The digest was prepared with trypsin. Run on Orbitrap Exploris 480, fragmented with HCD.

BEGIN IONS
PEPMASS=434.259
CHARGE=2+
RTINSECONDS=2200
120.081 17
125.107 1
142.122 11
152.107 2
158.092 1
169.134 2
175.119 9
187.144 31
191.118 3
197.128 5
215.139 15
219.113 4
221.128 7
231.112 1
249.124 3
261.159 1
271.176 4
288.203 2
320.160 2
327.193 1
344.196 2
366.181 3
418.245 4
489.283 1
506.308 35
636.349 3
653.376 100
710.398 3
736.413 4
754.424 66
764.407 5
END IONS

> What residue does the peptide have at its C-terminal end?
The residue is arginine (R).

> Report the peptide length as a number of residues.
The peptide has 7 residues.

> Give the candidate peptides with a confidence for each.
ITFAFLR
Confidence: 99%

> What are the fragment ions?
120.081 imm(F) | 158.092 y1-NH3 | 175.119 y1 | 187.144 a2 | 191.118 FA-CO internal | 197.128 b2-H2O | 215.139 b2 | 219.113 FA internal | 221.128 TF-CO internal | 231.112 TF-H2O internal | 249.124 TF internal | 261.159 FL internal | 271.176 y2-NH3 | 288.203 y2 | 320.160 TFA internal | 327.193 y5 2+ | 344.196 b3-H2O | 366.181 FAF internal | 418.245 y3-NH3 | 489.283 y4-NH3 | 506.308 y4 | 636.349 y5-NH3 | 653.376 y5 | 736.413 y6-H2O | 754.424 y6

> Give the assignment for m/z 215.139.
You are looking at b2 at m/z 215.139, which corresponds to the first 2 residues (IT), charge 1+.

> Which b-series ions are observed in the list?
b2.